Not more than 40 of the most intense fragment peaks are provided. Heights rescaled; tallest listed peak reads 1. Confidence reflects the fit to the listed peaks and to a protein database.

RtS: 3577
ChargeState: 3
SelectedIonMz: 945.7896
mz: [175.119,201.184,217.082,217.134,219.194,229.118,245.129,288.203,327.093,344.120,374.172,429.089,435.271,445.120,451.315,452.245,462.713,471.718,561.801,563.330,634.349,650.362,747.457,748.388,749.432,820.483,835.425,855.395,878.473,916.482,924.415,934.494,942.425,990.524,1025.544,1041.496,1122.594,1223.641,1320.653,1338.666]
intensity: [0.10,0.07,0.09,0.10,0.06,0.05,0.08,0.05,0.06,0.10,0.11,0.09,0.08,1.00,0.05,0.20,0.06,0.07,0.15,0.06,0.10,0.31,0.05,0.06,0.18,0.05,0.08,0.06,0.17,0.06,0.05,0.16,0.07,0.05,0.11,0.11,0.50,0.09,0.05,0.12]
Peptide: [+304.2054]-M[+31.9898]C[+57.0215]INSVGNGDIDTPFEVSQFLR - probable, 85%; or something unlisted - outside chance, 15%
Chemical formula: C114[13C]7H191N32[15N]O41S2
Error: -1.8 ppm
Matched intensity: 55%
Protein match: Translin-associated protein X (Tsnax, Q9JHB5)
Measured neutral mass: 2834.347 Da
Order not fixed by the main ion series: M1-N4, G7-I11
Fragment matches: 175.119 (y1), 288.203 (y2), 435.271 (y3), 563.330 (y4), 650.362 (y5), 749.432 (y6), 878.473 (y7), 1025.544 (y8), 1122.594 (y9), 561.801 (y9^2), 1223.641 (y10), 1338.666 (y11), 855.395 (b4), 942.425 (b5), 1041.496 (b6), 1320.653 (y11-H2O), 924.415 (b5-H2O), 217.082 (int. DT), 217.134 (int. PF-CO), 229.118 (int. DI), 245.129 (int. PF), 344.120 (int. GNGD), 374.172 (int. PFE)

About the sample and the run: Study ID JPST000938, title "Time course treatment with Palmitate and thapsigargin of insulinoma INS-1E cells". The sample comes from Rattus rattus. Sample details: material: INS-1E insulinoma cells; strain: INS-1E. Protease for the digest: trypsin. MS/MS on LTQ Orbitrap Velos, fragmentation by HCD.